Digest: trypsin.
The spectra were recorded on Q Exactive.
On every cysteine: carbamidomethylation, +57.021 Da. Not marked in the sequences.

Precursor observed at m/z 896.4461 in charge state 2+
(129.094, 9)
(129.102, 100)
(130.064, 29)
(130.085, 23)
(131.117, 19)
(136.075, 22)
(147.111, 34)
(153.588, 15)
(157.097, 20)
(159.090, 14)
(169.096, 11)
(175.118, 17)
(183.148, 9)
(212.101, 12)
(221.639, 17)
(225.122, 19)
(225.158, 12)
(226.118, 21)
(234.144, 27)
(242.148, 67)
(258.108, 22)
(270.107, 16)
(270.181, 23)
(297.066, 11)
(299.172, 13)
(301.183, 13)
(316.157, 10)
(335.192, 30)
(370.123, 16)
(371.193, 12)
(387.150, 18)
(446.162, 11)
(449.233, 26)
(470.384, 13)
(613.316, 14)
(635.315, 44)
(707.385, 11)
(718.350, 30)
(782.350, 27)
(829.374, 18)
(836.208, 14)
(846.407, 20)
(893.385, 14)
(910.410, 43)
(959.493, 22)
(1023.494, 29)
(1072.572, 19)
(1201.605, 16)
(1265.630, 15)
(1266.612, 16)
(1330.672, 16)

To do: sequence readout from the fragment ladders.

In neutral form, the 2+ precursor at m/z 896.4461 has a mass of 1790.878 Da.

y series, reading in from the C-terminus, initial value water plus a proton (19.018):
y1 147.111: +128.093 = K
y2 234.144: +87.033 = S
y3 335.192: +101.048 = T
y4 449.233: +114.041 = N
y5 635.315: +186.082 = W
y6 782.350: +147.035 = M(+15.99)
y7 910.410: +128.060 = Q
y8 1023.494: +113.084 = L/I
y10 1265.630: +242.136 = tentatively E + L/I, or K + N, order unknown
From the final y ion to the full peptide (MH+): 526.25 = residues not identified by this step

b ions, from the N-terminus, starting at a proton (1.007):
b? 157.097: +156.090 = tentatively R, or G + V, order unknown
b? 270.181: +113.084 = L/I

Between the cleavages of b 270.181 and y 1265.630, by the precursor mass: 257.08 = tentatively C(+57.02) + P, or E + Q, order unknown

These singly charged ions give only part of the sequence: [156.090]L[257.08][242.136]LQM(+15.99)WNTSK. I and L are not distinguished.

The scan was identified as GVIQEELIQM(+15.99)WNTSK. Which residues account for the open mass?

156.090 = GV (calculated 156.090)
257.08 = QE (calculated 257.101)
242.136 = EL (calculated 242.127)
Whole peptide: calculated 1790.887 Da, measured 1790.878.

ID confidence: near certain
Matched peaks: 129.102 -> a2, 242.148 -> int IQ, 635.315 -> y5, 910.410 -> y7, 147.111 -> y1, 335.192 -> y3, 718.350 -> y6-64, 1023.494 -> y8, 234.144 -> y2, 782.350 -> y6, 449.233 -> y4, 130.085 -> y1-17, 270.181 -> b3, 959.493 -> y8-64, 258.108 -> int QE, 157.097 -> b2, 846.407 -> y7-64, 1072.572 -> y9-64, 387.150 -> int QEE, 1265.630 -> y10, 893.385 -> y7-17, 159.090 -> immonium W, 371.193 -> int IQE